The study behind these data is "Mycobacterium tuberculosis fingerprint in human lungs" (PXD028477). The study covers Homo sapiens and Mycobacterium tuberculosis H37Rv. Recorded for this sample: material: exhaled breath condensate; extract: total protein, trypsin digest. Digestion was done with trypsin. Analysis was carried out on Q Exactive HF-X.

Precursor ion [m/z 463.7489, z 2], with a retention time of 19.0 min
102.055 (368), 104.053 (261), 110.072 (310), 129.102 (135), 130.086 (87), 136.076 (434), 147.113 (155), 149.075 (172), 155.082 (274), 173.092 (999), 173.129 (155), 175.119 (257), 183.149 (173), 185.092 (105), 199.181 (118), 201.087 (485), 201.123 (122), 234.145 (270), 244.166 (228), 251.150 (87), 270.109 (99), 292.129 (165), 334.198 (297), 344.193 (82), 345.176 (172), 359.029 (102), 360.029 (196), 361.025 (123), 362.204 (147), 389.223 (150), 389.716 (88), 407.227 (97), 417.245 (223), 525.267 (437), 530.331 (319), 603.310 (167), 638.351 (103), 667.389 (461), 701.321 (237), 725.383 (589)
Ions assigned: imm(E) (102.06), imm(M) (104.05), imm(H) (110.07), y1 (175.12), y5++ (334.20), y6-H2O++ (389.22), y6-NH3++ (389.72), y3 (417.25), y4 (530.33), y5 (667.39)
Leading candidate: MQHLLER, probability 98%
Mods: none
Calculated monoisotopic mass: 925.4804 Da
Precursor error: +3.1 ppm
Matched intensity: 29%
Cleavages seen: 4 of 6
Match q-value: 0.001
Source protein: Possible acyltransferase (Rv3816c, O07807)
Taxon: Mycobacterium tuberculosis
Order taken from the database: M1-Q2, L5-E6